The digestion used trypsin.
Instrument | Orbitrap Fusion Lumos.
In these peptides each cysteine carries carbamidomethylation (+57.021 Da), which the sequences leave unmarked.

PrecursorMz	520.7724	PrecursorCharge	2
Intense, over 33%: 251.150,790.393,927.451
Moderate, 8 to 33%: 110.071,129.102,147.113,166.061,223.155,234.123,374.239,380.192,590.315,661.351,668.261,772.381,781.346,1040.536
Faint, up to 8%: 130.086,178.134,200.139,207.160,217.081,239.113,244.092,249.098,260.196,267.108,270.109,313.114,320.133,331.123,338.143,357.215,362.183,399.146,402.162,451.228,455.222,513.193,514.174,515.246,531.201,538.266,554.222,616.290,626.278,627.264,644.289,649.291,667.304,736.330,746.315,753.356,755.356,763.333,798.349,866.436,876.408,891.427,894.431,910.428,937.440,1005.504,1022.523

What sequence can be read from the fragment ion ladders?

A precursor at m/z 520.7724 with charge 2+ means a neutral mass of 1039.530 Da.

From the C-terminus, the y series, with water plus one proton (19.018) as its origin:
y1 147.113: +128.095 = K
y2 260.196: +113.083 = L/I
y3 374.239: +114.043 = N
y5 590.315: +216.076 = a gap (could be D + T, or E + S, in either order)
y6 661.351: +71.036 = A
y7 790.393: +129.042 = E
y8 927.451: +137.058 = H
Subtract the last y ion from the whole peptide (MH+): 113.09 = L/I

With a proton (1.007) as the starting point, the b ladder from the N-terminus reads:
b2 251.150: +250.143 = a gap (could be H + L/I, in either order)
b3 380.192: +129.042 = E
b4 451.228: +71.036 = A
b5 538.266: +87.038 = S
b6 667.304: +129.038 = E
b7 781.346: +114.042 = N
b8 894.431: +113.085 = L/I
MH+ less water exceeds the last b ion by 128.10, corresponding to K

Sequence matched: LHEASENLK (theoretical mass 1039.530 Da). The ladders do not distinguish L from I.

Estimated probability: 99%
Peak labels: y_1 147.113; y_2 260.196; y_3 374.239; y_5 590.315; y_6 661.351; y_7 790.393; y_8 927.451; b_2 251.150; b_3 380.192; b_4 451.228; b_5 538.266; b_6 667.304; b_7 781.346; b_8 894.431; y_1-18 129.102; y_1-17 130.086; y_3-17 357.215; y_7-18 772.381; y_8-17 910.428; y_8-18(2+) 455.222; b_3-18 362.183; b_6-18 649.291; b_7-18 763.333; a_2 223.155; a_7 753.356; a_8 866.436; parent 1040.536; int(SE) 217.081; int(HE-28) 239.113; int(EN) 244.092; int(HE-18) 249.098; int(HE) 267.108; int(SEN-18) 313.114; int(HEA-18) 320.133; int(SEN) 331.123; int(HEA) 338.143; int(ASEN) 402.162; imm. H 110.071